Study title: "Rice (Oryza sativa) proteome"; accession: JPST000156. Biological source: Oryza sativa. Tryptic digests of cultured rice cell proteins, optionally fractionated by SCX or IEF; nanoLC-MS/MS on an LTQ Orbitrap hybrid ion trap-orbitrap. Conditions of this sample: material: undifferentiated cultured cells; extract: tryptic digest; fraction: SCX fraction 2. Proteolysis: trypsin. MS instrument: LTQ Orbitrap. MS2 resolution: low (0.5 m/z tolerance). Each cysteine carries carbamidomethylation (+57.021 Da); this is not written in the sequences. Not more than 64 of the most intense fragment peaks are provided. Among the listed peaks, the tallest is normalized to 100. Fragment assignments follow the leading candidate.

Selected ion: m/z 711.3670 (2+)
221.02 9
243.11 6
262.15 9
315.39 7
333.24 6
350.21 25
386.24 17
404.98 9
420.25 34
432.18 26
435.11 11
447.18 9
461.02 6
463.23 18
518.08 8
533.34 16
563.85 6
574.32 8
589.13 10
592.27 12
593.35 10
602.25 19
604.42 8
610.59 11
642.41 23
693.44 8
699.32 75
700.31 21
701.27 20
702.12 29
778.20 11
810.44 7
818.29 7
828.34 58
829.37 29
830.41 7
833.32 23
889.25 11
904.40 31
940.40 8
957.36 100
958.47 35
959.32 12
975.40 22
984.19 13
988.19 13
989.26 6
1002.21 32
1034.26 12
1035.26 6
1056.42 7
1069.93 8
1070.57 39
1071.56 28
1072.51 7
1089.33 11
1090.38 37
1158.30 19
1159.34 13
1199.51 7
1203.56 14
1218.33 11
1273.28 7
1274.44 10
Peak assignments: y_3 at 333.24, y_4 at 420.25, b_4 at 447.18, b_5 at 518.08, y_5 at 533.34, b_6 at 589.13, y_12²⁺ at 602.25, y_6 at 604.42, b_7-H2O at 699.32, b_7-H2O iso1 at 700.31, prec-H2O²⁺ at 702.12, b_8 at 818.29, y_8 at 833.32, b_9 at 889.25, y_9 at 904.40, y_10 at 975.40, b_10 at 1002.21, b_11 at 1089.33, y_11 at 1090.38, y_12 at 1203.56, b_12 at 1218.33, y_13 at 1274.44
Call: FAIDAAQTALSEGK
Confidence: almost certain
Chemical formula: C62H100N16O22 | Calculated monoisotopic mass: 1420.7198 Da | Matched intensity: 39% | Observed mass: 1420.719 Da | Stretches of unproven order: Q7-T8, G13-K14